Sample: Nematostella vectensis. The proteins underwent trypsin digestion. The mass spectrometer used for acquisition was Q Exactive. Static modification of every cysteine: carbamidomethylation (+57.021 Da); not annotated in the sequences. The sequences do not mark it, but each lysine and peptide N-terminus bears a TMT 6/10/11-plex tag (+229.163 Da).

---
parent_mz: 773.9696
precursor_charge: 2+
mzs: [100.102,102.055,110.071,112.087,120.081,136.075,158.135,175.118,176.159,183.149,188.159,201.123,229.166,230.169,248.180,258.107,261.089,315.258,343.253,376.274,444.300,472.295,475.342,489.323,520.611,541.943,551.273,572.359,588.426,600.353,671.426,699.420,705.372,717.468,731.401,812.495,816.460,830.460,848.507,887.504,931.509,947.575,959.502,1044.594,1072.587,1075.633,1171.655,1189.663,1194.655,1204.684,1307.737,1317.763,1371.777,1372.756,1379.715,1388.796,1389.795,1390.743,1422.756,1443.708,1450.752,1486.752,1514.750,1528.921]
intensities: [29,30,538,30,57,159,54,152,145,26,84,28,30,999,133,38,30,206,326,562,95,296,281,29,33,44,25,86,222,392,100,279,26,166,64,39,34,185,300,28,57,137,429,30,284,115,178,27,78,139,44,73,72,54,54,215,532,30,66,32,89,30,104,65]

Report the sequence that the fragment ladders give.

With a charge of 2+, the precursor at m/z 773.9696 amounts to 1545.925 Da as a neutral molecule.

Reading the y ions from the C-terminus, with water plus a proton (19.018) as the start:
y1 376.274: +357.256 = K(+229.16)
y2 475.342: +99.068 = V
y3 588.426: +113.084 = L/I
y4 717.468: +129.042 = E
y5 848.507: +131.039 = M
y6 947.575: +99.068 = V
y7 1075.633: +128.058 = Q
y8 1204.684: +129.051 = E
From: last y ion; to: whole peptide (MH+); difference: 342.25 = L/I with the terminal +229.16

With a proton (1.007) as the starting point, the b ladder from the N-terminus reads:
b1 343.253: +342.246 = L/I with the terminal +229.16
b2 472.295: +129.042 = E
b3 600.353: +128.058 = Q
b4 699.420: +99.067 = V
b5 830.460: +131.040 = M
b6 959.502: +129.042 = E
b7 1072.587: +113.085 = L/I
b8 1171.655: +99.068 = V
(MH+ - H2O) less the final b ion: 357.27 = K(+229.16)

The peptide matched here is LEQVMEIVK; its mass is calculated as 1545.921 Da. The ladders do not distinguish L from I.

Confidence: 99%
Peak assignments:
- immonium E, 102.055
- cleaved tag, 230.169
- int. EQ, 258.107
- int. ME, 261.089
- a1, 315.258
- b1, 343.253
- y1, 376.274
- a2, 444.300
- b2, 472.295
- y2, 475.342
- a3, 572.359
- y3, 588.426
- b3, 600.353
- a4, 671.426
- b4, 699.420
- y4, 717.468
- b5, 830.460
- y5, 848.507
- a6, 931.509
- y6, 947.575
- b6, 959.502
- a7, 1044.594
- b7, 1072.587
- y7, 1075.633
- b8, 1171.655
- y8, 1204.684